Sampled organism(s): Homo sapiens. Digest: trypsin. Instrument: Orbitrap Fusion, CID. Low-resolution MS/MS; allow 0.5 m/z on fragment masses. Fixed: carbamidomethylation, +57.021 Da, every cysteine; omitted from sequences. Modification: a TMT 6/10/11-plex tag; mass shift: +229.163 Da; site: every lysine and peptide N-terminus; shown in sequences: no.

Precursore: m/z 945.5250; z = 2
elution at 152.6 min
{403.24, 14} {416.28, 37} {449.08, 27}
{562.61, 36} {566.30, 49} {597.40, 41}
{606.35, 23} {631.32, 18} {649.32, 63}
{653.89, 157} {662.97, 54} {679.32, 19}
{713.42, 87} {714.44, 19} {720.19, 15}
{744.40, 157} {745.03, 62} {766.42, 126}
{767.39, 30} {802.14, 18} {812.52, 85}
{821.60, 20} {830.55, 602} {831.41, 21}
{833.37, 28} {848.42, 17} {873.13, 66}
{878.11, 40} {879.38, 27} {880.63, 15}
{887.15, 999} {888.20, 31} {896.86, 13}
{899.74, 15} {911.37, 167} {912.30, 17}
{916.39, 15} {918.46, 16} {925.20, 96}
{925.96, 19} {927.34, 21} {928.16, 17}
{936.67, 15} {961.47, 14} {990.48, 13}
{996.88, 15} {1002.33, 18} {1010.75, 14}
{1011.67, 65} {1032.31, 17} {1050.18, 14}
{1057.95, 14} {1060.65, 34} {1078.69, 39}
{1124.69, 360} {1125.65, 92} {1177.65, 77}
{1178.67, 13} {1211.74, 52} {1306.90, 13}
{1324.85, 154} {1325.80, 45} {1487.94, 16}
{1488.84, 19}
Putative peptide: ADPSIVQALSLYDGLV
Estimated probability: 0.99
Mods: only the fixed ones | Precursor error: +0.3 ppm | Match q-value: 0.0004 | Neutral mass: 1889.035 Da
Labelled peaks: 1124.69 is b9+; 1324.85 is b11+; 766.42 is y7+; 1125.65 is b9+ 13C; 713.42 is b5+; 812.52 is b6+; 1177.65 is y11+; 1011.67 is b8+; 1211.74 is b10+; 566.30 is y5+; 1325.80 is b11+ 13C; 1078.69 is y10+; 416.28 is b2+; 1060.65 is y10-H2O+; 767.39 is y7+ 13C; 879.38 is y8+; 714.44 is b5+ 13C; 403.24 is y4+; 1178.67 is y11+ 13C